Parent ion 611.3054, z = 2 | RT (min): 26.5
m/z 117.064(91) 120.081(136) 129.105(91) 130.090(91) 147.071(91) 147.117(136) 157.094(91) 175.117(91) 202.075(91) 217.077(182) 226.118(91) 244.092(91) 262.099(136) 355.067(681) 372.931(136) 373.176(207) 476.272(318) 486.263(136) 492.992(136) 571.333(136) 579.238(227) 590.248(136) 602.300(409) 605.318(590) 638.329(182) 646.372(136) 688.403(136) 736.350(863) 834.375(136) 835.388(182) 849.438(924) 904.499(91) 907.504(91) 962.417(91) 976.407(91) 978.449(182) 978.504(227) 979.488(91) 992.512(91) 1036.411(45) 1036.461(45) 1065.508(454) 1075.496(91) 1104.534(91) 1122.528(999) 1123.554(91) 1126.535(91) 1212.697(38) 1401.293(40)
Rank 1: VGSELMESEIK
How sure: 99%
Modified residues: none; Formula: C51H88N12O20S; Calculated monoisotopic mass: 1220.5959 Da; Share of listed intensity explained: 53%; Bonds covered: 8 of 10; Precursor neutral mass: 1220.596 Da
Fragment assignments: 157.094 (b(2)); 226.118 (b(3)-H2O); 373.176 (b(4)); 476.272 (y(4)); 486.263 (b(5)); 602.300 (prec-H2O 2+); 605.318 (y(5)); 736.350 (y(6)); 849.438 (y(7)); 962.417 (b(9)); 1065.508 (y(9)); 1075.496 (b(10)); 1104.534 (y(10)-H2O); 1122.528 (y(10))

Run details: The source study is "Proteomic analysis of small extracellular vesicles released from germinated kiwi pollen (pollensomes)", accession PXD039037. Sample species: Actinidia chinensis. Sample details: material: extracellular vesicles from pollen; treatment: germinated pollen; medium: germination medium (10% sucrose, boric acid, calcium nitrate). Enzymatic digestion was performed using trypsin. Instrument for these spectra: TripleTOF 6600.